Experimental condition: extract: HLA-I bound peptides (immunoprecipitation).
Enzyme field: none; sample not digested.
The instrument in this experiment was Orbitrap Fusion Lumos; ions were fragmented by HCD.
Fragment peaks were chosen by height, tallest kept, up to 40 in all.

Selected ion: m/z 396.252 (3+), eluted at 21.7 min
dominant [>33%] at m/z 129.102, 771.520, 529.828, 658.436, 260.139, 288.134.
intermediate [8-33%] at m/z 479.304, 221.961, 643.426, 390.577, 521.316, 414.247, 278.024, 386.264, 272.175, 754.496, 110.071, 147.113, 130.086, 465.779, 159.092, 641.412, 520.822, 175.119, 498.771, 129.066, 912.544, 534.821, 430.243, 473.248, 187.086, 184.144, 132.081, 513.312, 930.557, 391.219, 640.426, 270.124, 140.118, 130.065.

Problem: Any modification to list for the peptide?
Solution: No modifications to list.

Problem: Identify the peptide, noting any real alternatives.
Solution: KTWIKRVQK - confident, 99%

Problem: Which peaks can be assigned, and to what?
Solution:
y1+: 147.113
y5+: 658.436
y6+: 771.520
y6++: 386.264
y7++: 479.304
y8++: 529.828
b8++: 520.822
y1-H2O+: 129.102
y1-NH3+: 130.086
y4-NH3+: 513.312
y5-NH3+: 641.412
y6-NH3+: 754.496
y8-NH3++: 521.316
precursor-NH3+++: 390.577
internal-TW-CO: 260.139
internal-TW-H2O: 270.124
internal-TW: 288.134
imm W: 159.092

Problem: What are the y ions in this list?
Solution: y1, y5, y6, y7 and y8.

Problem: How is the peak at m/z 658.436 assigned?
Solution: m/z 658.436 is due to y5+, that is, the last 5 residues (KRVQK), charge 1+.

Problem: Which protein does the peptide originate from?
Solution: Reticulocalbin-1 (RCN1, Q15293), residues 105 to 113.